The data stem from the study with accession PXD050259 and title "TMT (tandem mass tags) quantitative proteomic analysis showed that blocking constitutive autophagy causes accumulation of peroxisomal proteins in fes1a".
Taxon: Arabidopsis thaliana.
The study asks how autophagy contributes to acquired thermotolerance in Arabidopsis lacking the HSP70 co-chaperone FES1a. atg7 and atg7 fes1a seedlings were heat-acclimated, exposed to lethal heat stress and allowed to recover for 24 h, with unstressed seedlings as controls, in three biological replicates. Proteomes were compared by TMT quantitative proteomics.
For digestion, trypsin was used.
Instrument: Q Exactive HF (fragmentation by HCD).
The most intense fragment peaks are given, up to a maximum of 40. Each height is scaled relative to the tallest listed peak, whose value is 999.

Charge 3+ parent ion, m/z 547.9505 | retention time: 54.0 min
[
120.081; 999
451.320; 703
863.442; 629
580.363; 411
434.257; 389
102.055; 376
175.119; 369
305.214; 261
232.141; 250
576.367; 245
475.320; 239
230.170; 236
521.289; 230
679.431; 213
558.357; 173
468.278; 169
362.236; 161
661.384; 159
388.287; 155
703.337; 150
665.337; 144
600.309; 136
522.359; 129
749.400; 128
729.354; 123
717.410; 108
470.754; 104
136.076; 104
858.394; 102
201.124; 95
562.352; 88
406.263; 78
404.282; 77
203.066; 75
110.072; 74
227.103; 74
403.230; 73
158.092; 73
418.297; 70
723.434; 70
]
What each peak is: {"y1": 175.119, "y5": 665.337, "b1": 406.263, "b2": 521.289, "b4": 749.400, "y1-NH3": 158.092, "imm(E)": 102.055, "imm(F)": 120.081, "intact tag": 305.214}
Assignment: [TMTpro]-TDIDEVNFQTR
Estimated confidence: secure, 99%
Mods: a TMTpro tag on the N-terminus
Elemental formula: C64[13C]7H113N17[15N]2O25
Theoretical neutral mass: 1640.8331 Da
Precursor error: -2.1 ppm
Cleavages seen: 5 of 10
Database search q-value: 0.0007
Order not fixed by the main ion series: I3-D4, E5-V6, N7-T10